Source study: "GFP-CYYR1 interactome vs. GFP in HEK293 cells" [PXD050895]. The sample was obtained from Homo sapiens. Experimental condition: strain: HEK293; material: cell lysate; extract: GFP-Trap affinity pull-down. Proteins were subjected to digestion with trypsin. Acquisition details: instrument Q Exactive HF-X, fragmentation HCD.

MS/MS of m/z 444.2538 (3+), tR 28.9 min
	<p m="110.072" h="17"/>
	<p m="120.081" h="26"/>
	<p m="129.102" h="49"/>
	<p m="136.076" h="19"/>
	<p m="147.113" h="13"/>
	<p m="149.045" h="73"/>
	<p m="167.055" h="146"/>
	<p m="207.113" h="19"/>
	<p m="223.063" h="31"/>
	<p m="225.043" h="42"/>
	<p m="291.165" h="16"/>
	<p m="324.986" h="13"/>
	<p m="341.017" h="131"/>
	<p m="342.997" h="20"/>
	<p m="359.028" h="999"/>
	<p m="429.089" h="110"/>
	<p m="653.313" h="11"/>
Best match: WRVEKEVISGK (60%) / anything else (40%)
Neutral mass: 1329.740 Da
What each peak is:
	<p m="110.072" h="17"/> = unknown
	<p m="120.081" h="26"/> = unknown
	<p m="129.102" h="49"/> = y1-H2O+
	<p m="136.076" h="19"/> = unknown
	<p m="147.113" h="13"/> = y1+
	<p m="149.045" h="73"/> = unknown
	<p m="167.055" h="146"/> = unknown
	<p m="207.113" h="19"/> = unknown
	<p m="223.063" h="31"/> = unknown
	<p m="225.043" h="42"/> = unknown
	<p m="291.165" h="16"/> = y3+
	<p m="324.986" h="13"/> = unknown
	<p m="341.017" h="131"/> = unknown
	<p m="342.997" h="20"/> = unknown
	<p m="359.028" h="999"/> = unknown
	<p m="429.089" h="110"/> = unknown
	<p m="653.313" h="11"/> = unknown